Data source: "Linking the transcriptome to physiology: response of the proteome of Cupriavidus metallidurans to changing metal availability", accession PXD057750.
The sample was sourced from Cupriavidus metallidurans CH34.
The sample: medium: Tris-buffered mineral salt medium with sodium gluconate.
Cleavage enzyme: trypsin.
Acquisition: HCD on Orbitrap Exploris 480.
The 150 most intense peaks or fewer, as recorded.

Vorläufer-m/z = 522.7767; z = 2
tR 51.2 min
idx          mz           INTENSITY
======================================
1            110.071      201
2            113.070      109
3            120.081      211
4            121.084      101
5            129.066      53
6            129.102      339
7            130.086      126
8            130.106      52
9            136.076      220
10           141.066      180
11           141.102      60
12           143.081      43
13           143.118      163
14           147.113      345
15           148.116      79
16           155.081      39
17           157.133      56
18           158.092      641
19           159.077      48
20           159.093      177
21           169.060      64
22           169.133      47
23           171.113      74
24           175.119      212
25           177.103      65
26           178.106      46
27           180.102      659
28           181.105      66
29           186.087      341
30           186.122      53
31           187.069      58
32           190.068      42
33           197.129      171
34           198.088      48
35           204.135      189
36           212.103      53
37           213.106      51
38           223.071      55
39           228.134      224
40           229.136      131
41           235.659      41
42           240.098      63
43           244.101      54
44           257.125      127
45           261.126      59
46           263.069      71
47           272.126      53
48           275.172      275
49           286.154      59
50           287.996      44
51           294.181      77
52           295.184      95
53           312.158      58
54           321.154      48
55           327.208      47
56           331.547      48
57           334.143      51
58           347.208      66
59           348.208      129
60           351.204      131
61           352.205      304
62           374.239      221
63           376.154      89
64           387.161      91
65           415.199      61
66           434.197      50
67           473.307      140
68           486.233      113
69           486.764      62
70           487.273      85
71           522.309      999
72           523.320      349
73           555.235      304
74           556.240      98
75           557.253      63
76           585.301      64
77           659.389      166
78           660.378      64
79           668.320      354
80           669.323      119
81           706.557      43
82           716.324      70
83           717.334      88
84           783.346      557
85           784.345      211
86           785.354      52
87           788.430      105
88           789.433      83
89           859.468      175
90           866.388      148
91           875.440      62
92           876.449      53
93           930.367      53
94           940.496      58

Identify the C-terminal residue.
That is lysine (K).

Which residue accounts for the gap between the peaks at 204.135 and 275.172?
It works out to 71.037, which fits alanine (A) (residue mass 71.037).

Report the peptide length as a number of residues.
10 residues.

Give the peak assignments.
129.10 y1-H2O, 130.09 y1-NH3, 130.11 y1-H2O M+1, 147.11 y1, 148.12 y1 M+1, 158.09 a2, 159.09 imm. W, 169.06 b2-NH3, 186.09 b2, 186.12 y2-H2O, 204.14 y2, 228.13 int(VAG), 240.10 b3-NH3, 257.13 b3, 272.13 int(AAE), 275.17 y3, 374.24 y4, 415.20 int(EWV), 473.31 y5, 486.23 int(AEWV), 659.39 y6, 788.43 y7, 789.43 y7 M+1, 859.47 y8

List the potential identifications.
NAAEWVVAGK
Conf.: 99%

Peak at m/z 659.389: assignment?
m/z 659.389 is due to y6, that is, the last 6 residues (WVVAGK), charge 1+.

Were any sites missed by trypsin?
There are none.

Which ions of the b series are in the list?
b2 and b3.

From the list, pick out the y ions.
y1, y2, y3, y4, y5, y6, y7 and y8.